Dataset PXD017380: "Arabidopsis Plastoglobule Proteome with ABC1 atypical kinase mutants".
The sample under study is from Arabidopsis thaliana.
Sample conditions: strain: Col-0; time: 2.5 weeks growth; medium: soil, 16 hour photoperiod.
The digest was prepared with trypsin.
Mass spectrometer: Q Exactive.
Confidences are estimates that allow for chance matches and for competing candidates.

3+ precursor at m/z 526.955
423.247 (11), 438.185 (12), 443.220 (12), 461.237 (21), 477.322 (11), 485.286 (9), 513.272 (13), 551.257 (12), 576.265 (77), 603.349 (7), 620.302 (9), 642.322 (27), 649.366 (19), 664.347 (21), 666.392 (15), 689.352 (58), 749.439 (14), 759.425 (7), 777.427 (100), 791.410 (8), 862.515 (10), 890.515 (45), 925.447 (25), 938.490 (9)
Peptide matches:
- LLLHGDQILDEANK [99%]
Calculated mass: 1577.8413 Da | Share of listed intensity explained: 67% | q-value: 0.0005 | Precursor neutral mass: 1577.843 Da | Order not fixed by the main ion series: G5-D6, E11-K14
Annotated peaks: y_4-H2O 443.220 | y_4 461.237 | b_4 477.322 | y_5 576.265 | y_11 2+ 620.302 | b_6 649.366 | y_6 689.352 | b_7-H2O 759.425 | b_7 777.427 | a_8 862.515 | b_8 890.515